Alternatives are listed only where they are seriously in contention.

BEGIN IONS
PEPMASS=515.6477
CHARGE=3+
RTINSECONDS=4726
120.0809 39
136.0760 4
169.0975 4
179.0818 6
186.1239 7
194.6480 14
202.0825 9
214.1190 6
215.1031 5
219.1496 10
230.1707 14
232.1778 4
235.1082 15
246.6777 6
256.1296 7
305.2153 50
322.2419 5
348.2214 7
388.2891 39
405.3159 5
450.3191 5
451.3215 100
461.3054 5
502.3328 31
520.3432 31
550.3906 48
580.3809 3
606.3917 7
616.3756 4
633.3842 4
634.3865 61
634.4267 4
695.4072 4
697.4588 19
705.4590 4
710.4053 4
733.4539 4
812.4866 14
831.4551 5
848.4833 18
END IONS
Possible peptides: {"K(+304.21)SNVDFVK(+304.21)": "moderate", "(+304.21)-KSNVDFVK(+304.21)": "very weak"}
Source protein: Heat shock 70 kDa protein 12A (Hspa12a, Q8K0U4)
Position in protein: 427-434
Measured neutral mass: 1543.921 Da
Fragment annotation, taking the likeliest candidate:
ion	m/z
imm(F)	120.0809
internal NV-CO	186.1239
internal SN	202.0825
internal NV	214.1190
internal VD	215.1031
intact tag	305.2153
a1	405.3159
y1	451.3215
b2-H2O	502.3328
b2	520.3432
y2	550.3906
a3	606.3917
b3-H2O	616.3756
b3	634.3865
y3	697.4588
a4	705.4590
b4	733.4539
y4	812.4866
b5-NH3	831.4551
b5	848.4833

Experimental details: Biological source: Mus musculus. The protease used was trypsin. Note that the instrument was Orbitrap Fusion.